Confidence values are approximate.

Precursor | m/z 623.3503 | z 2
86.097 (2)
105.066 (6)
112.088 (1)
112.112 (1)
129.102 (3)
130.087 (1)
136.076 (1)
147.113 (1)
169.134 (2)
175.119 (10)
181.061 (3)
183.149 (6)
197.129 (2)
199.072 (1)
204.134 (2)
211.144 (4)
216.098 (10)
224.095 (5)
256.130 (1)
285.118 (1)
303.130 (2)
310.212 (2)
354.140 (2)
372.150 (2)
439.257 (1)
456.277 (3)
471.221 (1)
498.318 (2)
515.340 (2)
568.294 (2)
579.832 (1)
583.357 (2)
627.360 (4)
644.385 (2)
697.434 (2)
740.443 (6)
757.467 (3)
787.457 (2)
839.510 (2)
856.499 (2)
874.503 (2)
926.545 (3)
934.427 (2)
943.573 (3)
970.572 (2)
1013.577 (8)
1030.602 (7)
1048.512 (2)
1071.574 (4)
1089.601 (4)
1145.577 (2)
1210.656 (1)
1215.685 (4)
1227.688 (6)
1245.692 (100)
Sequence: SQSSVLEAIRR (confidence 0.99)
Modifications: none
Chemical formula: C51H92N18O18
Monoisotopic mass: 1244.6837 Da
Explained intensity: 69%
Organism: Mus musculus
Order not shown by the fragments: S4-V5, A8-R10
Fragment matches:
1245.692 precursor
175.119 y1
216.098 b2
1013.577 y9-17
1030.602 y9
740.443 y6-17
627.360 y5-17
1071.574 b10
757.467 y6
926.545 y8-17
943.573 y8
515.340 y4
372.150 b4-18
498.318 y4-17
303.130 b3
644.385 y5
839.510 y7-17
86.097 L/I immonium
471.221 b5-18
112.088 R-17 immonium
199.072 b2-17
285.118 b3-18
579.832 y10(2+)

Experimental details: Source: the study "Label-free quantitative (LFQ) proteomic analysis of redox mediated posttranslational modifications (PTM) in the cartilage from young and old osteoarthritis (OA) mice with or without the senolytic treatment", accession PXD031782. This one is from Mus musculus. Sample details: strain: C57BL/6; material: knee joint cartilage; health: osteoarthritis (anterior cruciate ligament transection). Enzyme used for proteolysis: trypsin. The measurements were made on Q Exactive HF.